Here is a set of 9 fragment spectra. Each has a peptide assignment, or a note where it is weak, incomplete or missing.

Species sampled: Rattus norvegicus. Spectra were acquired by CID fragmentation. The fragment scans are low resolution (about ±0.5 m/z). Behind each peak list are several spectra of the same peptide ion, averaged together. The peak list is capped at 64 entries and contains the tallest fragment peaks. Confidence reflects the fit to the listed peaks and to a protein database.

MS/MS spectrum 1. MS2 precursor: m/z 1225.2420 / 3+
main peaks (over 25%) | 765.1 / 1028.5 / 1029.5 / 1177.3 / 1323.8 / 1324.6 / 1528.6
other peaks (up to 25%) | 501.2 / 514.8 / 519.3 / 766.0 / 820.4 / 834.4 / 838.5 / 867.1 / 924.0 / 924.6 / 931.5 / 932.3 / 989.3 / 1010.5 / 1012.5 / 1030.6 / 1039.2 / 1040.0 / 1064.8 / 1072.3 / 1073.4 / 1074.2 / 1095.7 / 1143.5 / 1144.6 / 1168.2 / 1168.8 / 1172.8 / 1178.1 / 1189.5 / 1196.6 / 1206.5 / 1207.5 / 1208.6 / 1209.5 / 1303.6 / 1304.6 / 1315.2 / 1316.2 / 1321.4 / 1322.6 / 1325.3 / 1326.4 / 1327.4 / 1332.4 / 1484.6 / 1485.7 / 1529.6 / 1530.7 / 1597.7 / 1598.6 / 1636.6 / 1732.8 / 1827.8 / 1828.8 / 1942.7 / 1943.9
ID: YIKDTYNNPVIYITENGFPQC(cam)DPPSLDDTQR - near certain, 99%
Matched intensity: 69%
Peak identities:
- y9, 1028.5
- b22²⁺, 1323.8
- y9+i, 1029.5
- y13²⁺, 765.1
- y13, 1528.6
- y20²⁺ or b20-H2O²⁺, 1177.3
- b11, 1321.4
- y13+i, 1529.6
- b11+i, 1322.6
- b10, 1208.6
- b13, 1597.7
- y15²⁺, 867.1
- y18²⁺, 1039.2
- y4-H2O, 501.2
- b12, 1484.6
- y10, 1143.5
- b13+i, 1598.6
- y19²⁺, 1095.7
- y14²⁺, 838.5
- b8, 1012.5
- y16-H2O, 1828.8
- y16²⁺, 924.0
- y8, 931.5
- y9-H2O, 1010.5
- b10+i, 1209.5
- b12+i, 1485.7
- b15, 1827.8
- y9²⁺, 514.8
- b18²⁺, 1073.4
- y7, 834.4
- y4, 519.3
- y15, 1732.8
- y10+i, 1144.6

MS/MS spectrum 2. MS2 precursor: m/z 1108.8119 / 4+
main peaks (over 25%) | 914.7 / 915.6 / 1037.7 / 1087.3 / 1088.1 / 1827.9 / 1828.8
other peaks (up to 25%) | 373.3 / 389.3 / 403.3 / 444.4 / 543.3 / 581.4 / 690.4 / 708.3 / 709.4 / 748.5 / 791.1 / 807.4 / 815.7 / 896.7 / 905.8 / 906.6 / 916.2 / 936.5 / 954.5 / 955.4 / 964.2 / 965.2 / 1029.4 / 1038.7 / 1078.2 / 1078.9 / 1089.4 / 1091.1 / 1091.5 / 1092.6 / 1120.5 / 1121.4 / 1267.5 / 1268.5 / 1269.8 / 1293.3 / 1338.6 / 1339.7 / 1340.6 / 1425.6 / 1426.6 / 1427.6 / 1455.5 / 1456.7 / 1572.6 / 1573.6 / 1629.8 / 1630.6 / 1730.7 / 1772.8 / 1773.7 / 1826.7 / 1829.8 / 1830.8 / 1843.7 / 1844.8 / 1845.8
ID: YYKENLGQGIM(ox)VHKHEGMKVFVPTGFSAFPSELLHAPEK - toss-up, 55%; or YYKENLGQGIMVHKHEGM(ox)KVFVPTGFSAFPSELLHAPEK - long shot, 35%
The fragments leave the site open.
Peak identities, assuming the first:
- y17²⁺, 914.7
- y20²⁺, 1087.3
- y17, 1827.9
- y17+i, 1828.8
- y19²⁺, 1037.7
- y11, 1267.5
- y13, 1425.6
- y18²⁺, 964.2
- y11+i, 1268.5
- y13+i, 1426.6
- y12, 1338.6
- y3, 373.3
- y10, 1120.5
- y12+i, 1339.7
- y7, 807.4
- y10+i, 1121.4
- y14, 1572.6
- y5, 581.4
- y15, 1629.8
- y14+i, 1573.6
- y16, 1730.7
- y8, 936.5

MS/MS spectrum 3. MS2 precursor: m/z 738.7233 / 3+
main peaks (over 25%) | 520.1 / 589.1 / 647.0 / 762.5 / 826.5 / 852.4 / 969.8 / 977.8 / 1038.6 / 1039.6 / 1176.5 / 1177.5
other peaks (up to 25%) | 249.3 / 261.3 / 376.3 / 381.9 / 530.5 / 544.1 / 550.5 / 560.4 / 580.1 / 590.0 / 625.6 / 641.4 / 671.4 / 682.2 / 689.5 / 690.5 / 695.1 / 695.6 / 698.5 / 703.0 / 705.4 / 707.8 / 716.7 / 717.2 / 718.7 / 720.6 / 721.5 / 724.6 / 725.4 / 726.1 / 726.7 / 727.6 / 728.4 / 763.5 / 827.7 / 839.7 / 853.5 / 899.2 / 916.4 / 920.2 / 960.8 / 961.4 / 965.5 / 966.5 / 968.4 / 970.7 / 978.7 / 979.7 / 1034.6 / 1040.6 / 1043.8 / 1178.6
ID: YLPRPAKPDPNLYEALDGGK - near certain, 99%
Matched intensity: 59%
Peak identities:
- b9, 1038.6
- y11²⁺, 589.1
- y11, 1176.5
- b9²⁺, 520.1
- b17²⁺, 977.8
- b9+i, 1039.6
- y18²⁺, 969.8
- y11+i, 1177.5
- y8, 852.4
- b7, 826.5
- y7, 689.5
- y3, 261.3
- y9, 965.5
- y13²⁺, 695.1
- y6, 560.4
- y8+i, 853.5
- b12²⁺, 682.2
- y7+i, 690.5
- b6, 698.5
- b11²⁺, 625.6
- y9+i, 966.5
- y4, 376.3
- b17-H2O²⁺, 968.4
- b16²⁺, 920.2
- b19²⁺, 1034.6
- y7-H2O, 671.4

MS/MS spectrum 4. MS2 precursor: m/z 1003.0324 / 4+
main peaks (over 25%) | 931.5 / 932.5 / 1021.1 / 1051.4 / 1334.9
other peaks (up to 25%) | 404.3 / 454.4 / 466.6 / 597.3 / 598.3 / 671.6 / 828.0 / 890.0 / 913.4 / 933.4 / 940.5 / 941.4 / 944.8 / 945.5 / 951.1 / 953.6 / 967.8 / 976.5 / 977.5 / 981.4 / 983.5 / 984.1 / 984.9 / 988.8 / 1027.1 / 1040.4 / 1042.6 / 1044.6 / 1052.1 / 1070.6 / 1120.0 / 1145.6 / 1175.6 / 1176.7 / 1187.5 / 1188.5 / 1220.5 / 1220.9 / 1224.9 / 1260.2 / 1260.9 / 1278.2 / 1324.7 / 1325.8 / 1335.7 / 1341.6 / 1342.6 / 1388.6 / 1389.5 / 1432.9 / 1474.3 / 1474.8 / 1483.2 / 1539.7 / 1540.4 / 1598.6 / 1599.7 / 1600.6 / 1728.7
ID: YWGTPIPIVHC(cam)PAC(cam)GPVPVPLQDLPVTLPSITSLTGR - very likely, 90%
Matched intensity: 50%
Peak identities:
- y9, 931.5
- b24²⁺, 1334.9
- y9+i, 932.5
- b19²⁺, 1051.4
- b23²⁺, 1278.2
- y13, 1341.6
- y13²⁺, 671.6
- b17²⁺, 953.6
- b28²⁺, 1539.7
- b22²⁺, 1220.5
- b24-H2O²⁺, 1325.8
- y10, 1044.6
- y9-H2O, 913.4
- y11, 1145.6
- b19-H2O²⁺, 1042.6
- b26²⁺, 1432.9
- y13+i, 1342.6

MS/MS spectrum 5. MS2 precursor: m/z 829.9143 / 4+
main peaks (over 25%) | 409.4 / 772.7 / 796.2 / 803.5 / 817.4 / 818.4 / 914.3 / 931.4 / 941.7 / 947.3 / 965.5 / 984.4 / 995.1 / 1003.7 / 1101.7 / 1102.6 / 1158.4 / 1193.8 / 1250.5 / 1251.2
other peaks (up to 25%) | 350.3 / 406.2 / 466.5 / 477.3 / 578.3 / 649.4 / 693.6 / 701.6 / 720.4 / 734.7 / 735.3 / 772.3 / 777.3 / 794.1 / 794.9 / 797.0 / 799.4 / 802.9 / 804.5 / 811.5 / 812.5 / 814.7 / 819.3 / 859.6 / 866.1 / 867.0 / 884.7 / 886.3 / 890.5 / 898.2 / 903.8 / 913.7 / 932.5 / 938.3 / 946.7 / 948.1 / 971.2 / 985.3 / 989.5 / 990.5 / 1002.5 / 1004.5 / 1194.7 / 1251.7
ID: YWLQNPGELQRPSFSAMPVLANPAATAAC(cam)R - near certain, 99%
Matched intensity: 39%
Peak identities:
- y8, 817.4
- b19²⁺ or b9, 1101.7
- b17²⁺, 1003.7
- b21²⁺, 1193.8
- b22²⁺, 1250.5
- b20²⁺, 1158.4
- y8+i, 818.4
- y9, 931.4
- y8²⁺, 409.4
- y22³⁺, 777.3
- y5, 578.3
- y6, 649.4
- y3, 406.2
- y8-H2O, 799.4
- y4, 477.3
- y7, 720.4
- y9+i, 932.5
- b16²⁺, 938.3
- y10, 1002.5
- b2, 350.3
- b11²⁺, 693.6
- y9²⁺, 466.5

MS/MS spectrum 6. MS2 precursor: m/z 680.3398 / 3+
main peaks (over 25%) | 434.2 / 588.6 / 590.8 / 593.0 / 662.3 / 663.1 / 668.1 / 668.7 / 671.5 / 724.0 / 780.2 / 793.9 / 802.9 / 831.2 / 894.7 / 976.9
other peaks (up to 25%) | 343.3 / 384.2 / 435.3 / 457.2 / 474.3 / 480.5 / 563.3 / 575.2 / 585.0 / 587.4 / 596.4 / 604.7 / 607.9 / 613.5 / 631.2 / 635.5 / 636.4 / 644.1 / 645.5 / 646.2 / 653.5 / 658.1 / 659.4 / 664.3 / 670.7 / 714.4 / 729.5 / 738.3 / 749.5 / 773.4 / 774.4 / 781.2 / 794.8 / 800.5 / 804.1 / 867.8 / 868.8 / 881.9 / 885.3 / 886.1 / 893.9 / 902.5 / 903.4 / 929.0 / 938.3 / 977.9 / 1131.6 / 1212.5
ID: YSQTLRPICLPCTEGTTR - near certain, 99%
Matched intensity: 30%
Peak identities:
- y4, 434.2
- b10²⁺, 588.6
- y14²⁺, 780.2
- y15²⁺, 831.2
- y13²⁺, 724.0
- y16²⁺, 894.7
- y4+i, 435.3
- b6, 749.5
- y5, 563.3
- y6-H2O or y12²⁺, 646.2
- y17²⁺, 938.3
- y7²⁺, 384.2
- b5-H2O, 575.2

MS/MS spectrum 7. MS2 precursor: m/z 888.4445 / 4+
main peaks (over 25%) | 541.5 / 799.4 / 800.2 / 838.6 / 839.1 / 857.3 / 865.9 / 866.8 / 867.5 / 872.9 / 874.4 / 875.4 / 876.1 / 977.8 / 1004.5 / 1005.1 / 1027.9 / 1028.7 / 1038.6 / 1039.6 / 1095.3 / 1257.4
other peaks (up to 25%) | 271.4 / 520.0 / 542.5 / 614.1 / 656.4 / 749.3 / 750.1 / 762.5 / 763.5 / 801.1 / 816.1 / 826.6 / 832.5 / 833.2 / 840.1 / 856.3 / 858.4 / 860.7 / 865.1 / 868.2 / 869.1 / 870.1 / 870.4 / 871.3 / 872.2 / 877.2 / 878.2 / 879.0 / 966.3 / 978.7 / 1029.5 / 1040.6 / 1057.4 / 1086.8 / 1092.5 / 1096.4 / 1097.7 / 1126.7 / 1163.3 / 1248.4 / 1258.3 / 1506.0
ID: YLPRPAKPDPNLYEALDGGKEGPGDEDDPLRR - very likely, 90%
Matched intensity: 40%
Peak identities:
- b9, 1038.6
- y23³⁺, 838.6
- y15²⁺, 799.4
- y23²⁺, 1257.4
- b28³⁺ or y19-H2O²⁺, 1004.5
- b9+i, 1039.6
- y4, 541.5
- y16²⁺, 857.3
- b17²⁺, 977.8
- y20²⁺, 1095.3
- b9²⁺, 520.0
- y11²⁺ or b16³⁺, 614.1
- y5, 656.4
- b7, 826.6
- y30³⁺, 1092.5
- y4+i, 542.5
- b21²⁺, 1163.3
- b28²⁺, 1506.0
- y4²⁺, 271.4

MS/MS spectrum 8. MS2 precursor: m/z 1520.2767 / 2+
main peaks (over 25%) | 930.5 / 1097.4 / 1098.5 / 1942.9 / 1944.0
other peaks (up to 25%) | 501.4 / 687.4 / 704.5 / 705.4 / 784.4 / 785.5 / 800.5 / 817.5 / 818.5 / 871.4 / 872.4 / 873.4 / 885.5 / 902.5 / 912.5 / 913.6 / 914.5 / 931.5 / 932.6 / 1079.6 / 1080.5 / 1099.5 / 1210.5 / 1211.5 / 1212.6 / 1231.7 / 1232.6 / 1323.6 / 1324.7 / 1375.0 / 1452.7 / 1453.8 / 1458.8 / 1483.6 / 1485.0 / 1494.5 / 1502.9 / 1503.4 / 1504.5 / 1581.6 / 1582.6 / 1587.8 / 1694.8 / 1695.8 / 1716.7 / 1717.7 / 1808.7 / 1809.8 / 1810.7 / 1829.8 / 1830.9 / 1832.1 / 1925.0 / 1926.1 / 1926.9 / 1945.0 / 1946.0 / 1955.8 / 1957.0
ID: YKGQQVLIPGFNIEELLPESPGEYYR - near certain, 99%
Matched intensity: 85%
Peak identities:
- y9, 1097.4
- b8, 930.5
- y9+i, 1098.5
- b17+i, 1944.0
- b17, 1942.9
- b8+i, 931.5
- y7, 871.4
- y10, 1210.5
- y6, 784.4
- y7+i, 872.4
- y10+i, 1211.5
- b16, 1829.8
- b8-NH3, 913.6
- y11, 1323.6
- b16+i, 1830.9
- b7, 817.5
- y12, 1452.7
- b17-NH3, 1926.1
- b6, 704.5
- y12+i, 1453.8
- y15, 1808.7
- y11+i, 1324.7
- b15, 1716.7
- y6+i, 785.5
- y15+i, 1809.8
- b17-NH3+i, 1926.9
- y13+i, 1582.6
- b8-H2O, 912.5
- y13, 1581.6
- b8-NH3+i, 914.5
- b14, 1587.8
- b11, 1231.7
- y14, 1694.8
- b15+i, 1717.7
- b13, 1458.8
- y14+i, 1695.8
- y16+i, 1957.0
- y3, 501.4
- a8, 902.5
- y16, 1955.8
- b11+i, 1232.6
- b7+i, 818.5
- b17-H2O, 1925.0
- b6+i, 705.4
- b7-NH3, 800.5

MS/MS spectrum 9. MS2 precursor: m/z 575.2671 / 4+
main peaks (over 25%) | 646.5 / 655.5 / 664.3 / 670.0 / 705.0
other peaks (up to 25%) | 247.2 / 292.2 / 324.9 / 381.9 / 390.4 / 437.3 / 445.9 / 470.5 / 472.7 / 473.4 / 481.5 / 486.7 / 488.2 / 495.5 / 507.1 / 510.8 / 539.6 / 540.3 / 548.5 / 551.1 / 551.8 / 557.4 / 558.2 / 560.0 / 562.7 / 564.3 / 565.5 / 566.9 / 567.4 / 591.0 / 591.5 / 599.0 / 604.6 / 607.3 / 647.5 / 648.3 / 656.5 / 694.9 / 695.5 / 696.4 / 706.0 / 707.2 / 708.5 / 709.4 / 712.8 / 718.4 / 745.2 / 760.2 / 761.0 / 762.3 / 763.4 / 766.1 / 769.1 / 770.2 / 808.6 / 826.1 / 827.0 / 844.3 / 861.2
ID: YKPVC(cam)NQVEC(cam)HLYMNQSK - near certain, 99%
Matched intensity: 58%
Peak identities:
- y16³⁺, 670.0
- y11²⁺, 705.0
- y10²⁺, 655.5
- b15³⁺ or y10-H2O²⁺, 646.5
- y13²⁺, 826.1
- b7²⁺, 445.9
- y12²⁺, 769.1
- b2, 292.2
- y9²⁺, 591.0
- b6, 762.3
- y5, 607.3
- b6+i, 763.4
- b4, 488.2